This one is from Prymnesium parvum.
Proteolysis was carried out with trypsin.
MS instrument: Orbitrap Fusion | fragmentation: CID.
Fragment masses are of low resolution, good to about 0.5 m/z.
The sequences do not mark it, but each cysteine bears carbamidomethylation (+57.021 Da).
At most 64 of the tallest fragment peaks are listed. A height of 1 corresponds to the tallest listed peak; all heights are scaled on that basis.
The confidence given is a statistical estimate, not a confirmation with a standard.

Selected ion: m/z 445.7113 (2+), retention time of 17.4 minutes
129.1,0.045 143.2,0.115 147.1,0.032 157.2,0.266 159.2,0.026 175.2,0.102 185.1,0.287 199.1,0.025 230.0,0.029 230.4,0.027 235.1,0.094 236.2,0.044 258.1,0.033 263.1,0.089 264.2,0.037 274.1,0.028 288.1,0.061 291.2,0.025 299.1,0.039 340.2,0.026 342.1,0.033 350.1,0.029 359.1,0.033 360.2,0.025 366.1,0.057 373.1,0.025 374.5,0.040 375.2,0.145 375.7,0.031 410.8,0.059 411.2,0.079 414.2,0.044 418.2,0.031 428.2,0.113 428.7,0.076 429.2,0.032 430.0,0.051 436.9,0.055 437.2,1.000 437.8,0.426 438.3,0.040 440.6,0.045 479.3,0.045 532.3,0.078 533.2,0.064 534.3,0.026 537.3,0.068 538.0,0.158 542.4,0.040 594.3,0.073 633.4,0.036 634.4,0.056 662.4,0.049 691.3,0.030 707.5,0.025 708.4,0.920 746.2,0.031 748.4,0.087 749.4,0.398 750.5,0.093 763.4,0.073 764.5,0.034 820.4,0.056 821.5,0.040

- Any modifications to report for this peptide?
  No reportable modification.

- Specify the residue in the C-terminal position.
  Arginine, written R.

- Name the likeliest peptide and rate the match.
  AASEDELR (0.95)

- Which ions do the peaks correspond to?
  [(143.2, "b(2)"), (157.2, "y(1)-H2O"), (175.2, "y(1)"), (375.2, "y(6)²⁺"), (532.3, "y(4)"), (748.4, "y(6)")]

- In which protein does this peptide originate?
  Small COPII coat GTPase SAR1 (AB1Y20_008458, A0AB34IT72), residues 136 to 143.

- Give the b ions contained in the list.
  b2.

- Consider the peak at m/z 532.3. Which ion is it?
  The peak at m/z 532.3 comes from y(4), that is, the last 4 residues (DELR), charge 1+.